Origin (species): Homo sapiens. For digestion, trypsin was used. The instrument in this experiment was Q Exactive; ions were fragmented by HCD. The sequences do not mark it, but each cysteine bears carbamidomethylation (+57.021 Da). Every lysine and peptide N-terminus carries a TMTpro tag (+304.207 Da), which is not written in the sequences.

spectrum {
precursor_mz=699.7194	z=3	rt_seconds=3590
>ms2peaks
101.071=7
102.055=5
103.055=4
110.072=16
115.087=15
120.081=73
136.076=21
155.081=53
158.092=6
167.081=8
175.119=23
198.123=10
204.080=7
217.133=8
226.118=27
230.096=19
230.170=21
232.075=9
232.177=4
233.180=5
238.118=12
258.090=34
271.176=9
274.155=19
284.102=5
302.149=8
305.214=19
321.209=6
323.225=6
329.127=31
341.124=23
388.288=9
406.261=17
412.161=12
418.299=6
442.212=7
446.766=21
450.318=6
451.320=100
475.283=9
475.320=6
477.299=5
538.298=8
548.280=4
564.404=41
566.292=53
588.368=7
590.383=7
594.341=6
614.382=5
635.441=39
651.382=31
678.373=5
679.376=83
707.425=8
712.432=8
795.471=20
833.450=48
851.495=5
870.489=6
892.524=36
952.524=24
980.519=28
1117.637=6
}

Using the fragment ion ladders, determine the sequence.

The uncharged mass of the precursor at m/z 699.7194 (3+) is 2096.136 Da.

y ladder from the C-terminus, baseline water + proton = 19.018:
y1 451.320: +432.302 = K(+304.21)
y2 564.404: +113.084 = L/I
y3 635.441: +71.037 = A
y4 795.471: +160.030 = C(+57.02)
y5 892.524: +97.053 = P
y(n) 1117.637: +225.113 = a gap (could be P + Q, in either order)
The whole peptide (MH+) lies 979.51 above the last y ion, matching a gap, left open

We read the b series from the N-terminus, starting from a proton (1.007):
b1 406.261: +405.254 = T with the terminal +304.21
b2 566.292: +160.031 = C(+57.02)
b3 679.376: +113.084 = L/I
b5 833.450: +154.074 = a gap (could be G + P, in either order)
b6 980.519: +147.069 = F

Together the steps give TCL[154.074]F[225.113]PCALK, with each open stretch written as its mass. I and L are not distinguished.

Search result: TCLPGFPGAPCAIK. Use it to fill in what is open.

154.074 Da is PG, whose residues add up to 154.074.
225.113 Da is PGA, whose residues add up to 225.111.
The peptide's calculated mass is 2096.141 Da.

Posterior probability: 0.99
Peak assignments:
| m/z | ion |
|---|---|
| 120.081 | immonium F |
| 155.081 | internal-PG |
| 204.080 | internal-CA-28 |
| 226.118 | internal-PGA |
| 230.096 | internal-PC-28 |
| 232.075 | internal-CA |
| 258.090 | internal-PC |
| 302.149 | internal-PGF |
| 305.214 | whole tag |
| 329.127 | internal-APC |
| 406.261 | b1 |
| 442.212 | internal-PCAI |
| 446.766 | y5^2 |
| 451.320 | y1 |
| 538.298 | a2 |
| 548.280 | b2-18 |
| 564.404 | y2 |
| 566.292 | b2 |
| 635.441 | y3 |
| 651.382 | a3 |
| 679.376 | b3 |
| 795.471 | y4 |
| 833.450 | b5 |
| 892.524 | y5 |
| 952.524 | a6 |
| 980.519 | b6 |
| 1117.637 | y8 |